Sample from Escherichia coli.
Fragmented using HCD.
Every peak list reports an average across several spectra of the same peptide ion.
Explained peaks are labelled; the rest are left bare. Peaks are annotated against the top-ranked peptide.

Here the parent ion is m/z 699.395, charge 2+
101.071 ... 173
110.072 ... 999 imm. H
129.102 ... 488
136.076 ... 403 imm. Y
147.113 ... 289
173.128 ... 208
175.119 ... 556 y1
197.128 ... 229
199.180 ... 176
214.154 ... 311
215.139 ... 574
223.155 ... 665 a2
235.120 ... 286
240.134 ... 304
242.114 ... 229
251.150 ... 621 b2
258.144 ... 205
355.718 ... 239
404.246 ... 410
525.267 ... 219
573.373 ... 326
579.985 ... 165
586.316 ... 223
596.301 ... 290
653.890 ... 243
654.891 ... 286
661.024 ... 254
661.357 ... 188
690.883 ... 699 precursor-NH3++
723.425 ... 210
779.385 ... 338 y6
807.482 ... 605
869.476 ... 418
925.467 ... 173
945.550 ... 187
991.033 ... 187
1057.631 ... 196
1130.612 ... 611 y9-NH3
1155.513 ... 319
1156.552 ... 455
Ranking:
* HIVIRPLAYC(cam)R (confidence 90%)
Modified residues: carbamidomethylation on C10; Share of listed intensity explained: 35%; Bond coverage: 3 of 10; Protein: tRNA-cytidine(32) 2-sulfurtransferase (ttcA, P76055); Organism: Escherichia coli